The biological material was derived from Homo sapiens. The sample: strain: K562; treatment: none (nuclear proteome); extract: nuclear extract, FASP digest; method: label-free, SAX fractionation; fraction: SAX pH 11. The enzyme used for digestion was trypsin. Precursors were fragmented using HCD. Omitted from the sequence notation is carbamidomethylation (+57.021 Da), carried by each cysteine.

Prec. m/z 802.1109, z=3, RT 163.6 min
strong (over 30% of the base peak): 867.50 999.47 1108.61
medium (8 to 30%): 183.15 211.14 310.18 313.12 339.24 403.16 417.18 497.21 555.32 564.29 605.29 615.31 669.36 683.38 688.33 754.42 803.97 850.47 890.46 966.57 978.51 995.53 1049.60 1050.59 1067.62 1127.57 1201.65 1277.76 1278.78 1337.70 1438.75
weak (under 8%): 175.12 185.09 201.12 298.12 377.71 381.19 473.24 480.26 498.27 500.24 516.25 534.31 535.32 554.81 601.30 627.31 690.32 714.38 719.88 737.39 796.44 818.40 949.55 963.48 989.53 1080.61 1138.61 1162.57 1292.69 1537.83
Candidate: KANLQQAIVTPLKPVDNTYYK (confidence 99%)
Elemental formula: C110H178N28O32
Calculated monoisotopic mass: 2403.3162 Da
Mass error: -2.2 ppm
Explained intensity: 60%
Organism: Homo sapiens
Matched peaks: int(PL-CO) at 183.15, int(VT) at 201.12, int(PL) at 211.14, y(2)+ at 310.18, int(PLK) at 339.24, b(7)++ at 377.71, y(3)+ at 473.24, y(8)++ at 500.24, b(10)++ at 534.31, b(5)+ at 555.32, y(9)++ at 564.29, y(11)++ at 669.36, b(6)+ at 683.38, y(5)+ at 688.33, y(12)++ at 719.88, b(7)-NH3+ at 737.39, b(7)+ at 754.42, parent-NH3+++ at 796.44, b(8)-NH3+ at 850.47, b(8)+ at 867.50, b(9)-NH3+ at 949.55, b(9)+ at 966.57, y(17)++ at 989.53, y(8)+ at 999.47, b(10)-H2O+ at 1049.60, b(10)-NH3+ at 1050.59, b(10)+ at 1067.62, y(9)+ at 1127.57, y(20)++ at 1138.61, b(12)+ at 1277.76, y(11)+ at 1337.70, y(12)+ at 1438.75, y(13)+ at 1537.83